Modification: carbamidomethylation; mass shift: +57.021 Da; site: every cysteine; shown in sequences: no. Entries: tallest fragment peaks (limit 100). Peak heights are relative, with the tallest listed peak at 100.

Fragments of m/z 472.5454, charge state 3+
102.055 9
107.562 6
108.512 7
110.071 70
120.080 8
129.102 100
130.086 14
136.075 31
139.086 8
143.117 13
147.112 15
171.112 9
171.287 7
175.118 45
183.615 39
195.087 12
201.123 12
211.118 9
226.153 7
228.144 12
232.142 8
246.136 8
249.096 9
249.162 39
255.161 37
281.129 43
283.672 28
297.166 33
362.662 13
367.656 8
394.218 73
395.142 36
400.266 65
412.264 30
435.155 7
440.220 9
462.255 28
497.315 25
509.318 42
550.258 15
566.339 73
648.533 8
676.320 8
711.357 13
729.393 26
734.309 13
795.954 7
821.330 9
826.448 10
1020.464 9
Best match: ARS[Phospho]PPYS[Phospho]PPKR (99%)
PTMs: phosphorylation on S3 and phosphorylation on S7 | Theoretical neutral mass: 1414.6160 Da | Precursor error: -1.1 ppm | Intensity explained: 46% | Cleavages seen: 5 of 10 | Order taken from the database: A1-R2, P4-S7, P9-K10
Assigned peaks: 175.118 y1, 400.266 y3, 497.315 y4, 249.162 y4^2, 228.144 b2, 395.142 b3, 566.339 y5-H3PO4, 283.672 y5-H3PO4^2, 826.448 y7-H3PO4, 462.255 y8-H3PO4^2, 211.118 b2-NH3, 297.166 b3-H3PO4, 394.218 b4-H3PO4, 246.136 b5-H3PO4^2, 367.656 b6-H2O^2, 821.330 b7-H3PO4, 226.153 internal PK, 136.075 imm(Y)

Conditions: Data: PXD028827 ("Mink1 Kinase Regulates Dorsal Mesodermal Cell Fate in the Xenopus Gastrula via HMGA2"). Sample origin: Xenopus tropicalis. The sample: material: whole embryo lysate, soluble fraction; genotype: mink1 crispant; treatment: Cas9 with mink1 sgRNA injection; time: stage 11.5. The mass spectrometer used for acquisition was LTQ Orbitrap Elite.